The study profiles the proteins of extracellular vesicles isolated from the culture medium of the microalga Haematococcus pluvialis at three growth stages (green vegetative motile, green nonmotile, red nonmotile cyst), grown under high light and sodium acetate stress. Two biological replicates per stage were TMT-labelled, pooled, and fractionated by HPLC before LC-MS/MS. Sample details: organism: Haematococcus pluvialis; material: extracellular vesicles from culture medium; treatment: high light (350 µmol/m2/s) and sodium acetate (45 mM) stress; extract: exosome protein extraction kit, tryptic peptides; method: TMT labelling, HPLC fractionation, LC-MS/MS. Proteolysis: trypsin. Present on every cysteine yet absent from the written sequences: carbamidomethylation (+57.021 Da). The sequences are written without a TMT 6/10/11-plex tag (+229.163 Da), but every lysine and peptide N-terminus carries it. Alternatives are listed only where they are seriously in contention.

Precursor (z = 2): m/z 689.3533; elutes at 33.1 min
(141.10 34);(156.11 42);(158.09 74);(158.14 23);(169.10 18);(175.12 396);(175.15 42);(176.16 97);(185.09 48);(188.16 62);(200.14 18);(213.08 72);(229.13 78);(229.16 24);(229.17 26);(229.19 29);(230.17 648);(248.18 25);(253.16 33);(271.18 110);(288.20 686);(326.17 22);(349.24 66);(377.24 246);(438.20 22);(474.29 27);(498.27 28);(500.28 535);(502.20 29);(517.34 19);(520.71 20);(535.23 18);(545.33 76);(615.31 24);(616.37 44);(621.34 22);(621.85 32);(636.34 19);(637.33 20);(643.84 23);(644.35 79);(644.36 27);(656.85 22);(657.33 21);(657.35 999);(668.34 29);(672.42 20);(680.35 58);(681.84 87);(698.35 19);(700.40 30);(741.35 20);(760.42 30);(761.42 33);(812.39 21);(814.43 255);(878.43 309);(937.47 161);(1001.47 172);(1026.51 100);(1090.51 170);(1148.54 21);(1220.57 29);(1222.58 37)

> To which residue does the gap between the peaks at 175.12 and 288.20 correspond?
For a gap of 113.08, the match is leucine or isoleucine (L/I), with residue mass 113.08.

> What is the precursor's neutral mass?
A neutral mass of 1376.692 Da follows from (m/z − 1.00728) × 2.

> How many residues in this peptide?
Residue count: 10.

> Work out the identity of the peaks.
141.10 internal-PA-28; 158.09 y1-17; 169.10 internal-PA; 175.12 y1; 185.09 internal-DP-28; 213.08 internal-DP; 230.17 tag ion; 271.18 y2-17; 288.20 y2; 326.17 internal-PDL; 349.24 a1; 377.24 b1; 474.29 b2; 500.28 y4; 502.20 internal-PAAM(ox)D; 517.34 a3; 545.33 b3; 615.31 y5; 616.37 b4; 657.35 parent-64^2; 680.35 parent-18^2; 814.43 b6-64; 878.43 b6; 937.47 y9-64; 1001.47 y9; 1026.51 b8-64; 1090.51 b8

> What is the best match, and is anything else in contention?
FPAAM(ox)DPDLR (very high, 99%)

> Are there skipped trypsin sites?
Zero missed sites.

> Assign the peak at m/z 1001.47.
The ion y9 gives the peak at m/z 1001.47; it corresponds to the last 9 residues (PAAMDPDLR), charge 1+.

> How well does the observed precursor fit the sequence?
The m/z calculates to 689.3553, so the error is -3.0 ppm.